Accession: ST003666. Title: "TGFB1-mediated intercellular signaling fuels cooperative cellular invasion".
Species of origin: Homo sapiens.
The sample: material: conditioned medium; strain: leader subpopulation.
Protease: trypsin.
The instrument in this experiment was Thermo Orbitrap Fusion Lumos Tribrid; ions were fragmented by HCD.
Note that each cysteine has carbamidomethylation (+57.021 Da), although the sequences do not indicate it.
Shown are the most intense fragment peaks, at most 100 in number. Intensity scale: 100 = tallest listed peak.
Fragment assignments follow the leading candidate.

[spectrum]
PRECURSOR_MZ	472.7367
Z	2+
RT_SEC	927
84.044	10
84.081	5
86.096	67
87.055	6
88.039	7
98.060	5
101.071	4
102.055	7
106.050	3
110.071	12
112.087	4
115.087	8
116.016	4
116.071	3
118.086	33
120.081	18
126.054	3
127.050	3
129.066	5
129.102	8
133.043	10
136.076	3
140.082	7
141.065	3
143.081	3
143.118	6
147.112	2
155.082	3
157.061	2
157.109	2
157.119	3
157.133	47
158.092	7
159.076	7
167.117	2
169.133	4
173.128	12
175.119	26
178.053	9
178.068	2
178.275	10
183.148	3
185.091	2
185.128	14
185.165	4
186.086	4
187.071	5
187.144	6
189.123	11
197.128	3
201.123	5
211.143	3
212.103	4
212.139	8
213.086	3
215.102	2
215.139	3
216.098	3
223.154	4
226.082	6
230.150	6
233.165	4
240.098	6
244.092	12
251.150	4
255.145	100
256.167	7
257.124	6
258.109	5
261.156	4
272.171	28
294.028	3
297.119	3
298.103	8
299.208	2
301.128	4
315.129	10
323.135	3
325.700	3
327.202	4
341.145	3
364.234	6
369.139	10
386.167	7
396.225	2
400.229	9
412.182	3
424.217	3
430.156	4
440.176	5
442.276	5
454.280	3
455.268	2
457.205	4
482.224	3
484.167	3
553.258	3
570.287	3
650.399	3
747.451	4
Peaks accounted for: 118.086 [y1], 189.123 [y2], 185.128 [b2], 256.167 [b3], 327.202 [b4], 570.287 [b6], 167.117 [b2-H2O], 424.217 [b5-NH3], 553.258 [b6-NH3], 157.133 [a2], 299.208 [a4], 257.124 [internal-AAN], 258.109 [internal-ADA], 297.119 [internal-ANE-H2O], 315.129 [internal-ANE], 386.167 [internal-AANE], 430.156 [internal-NEAD], 84.044 [imm(E-H2O)], 86.096 [imm(L/I)], 87.055 [imm(N)], 88.039 [imm(D)], 102.055 [imm(E)]
Suggested sequence: AIAANEADAV
Confidence: likely, 75%
Alternatives: none in contention
Neutral mass: 943.459 Da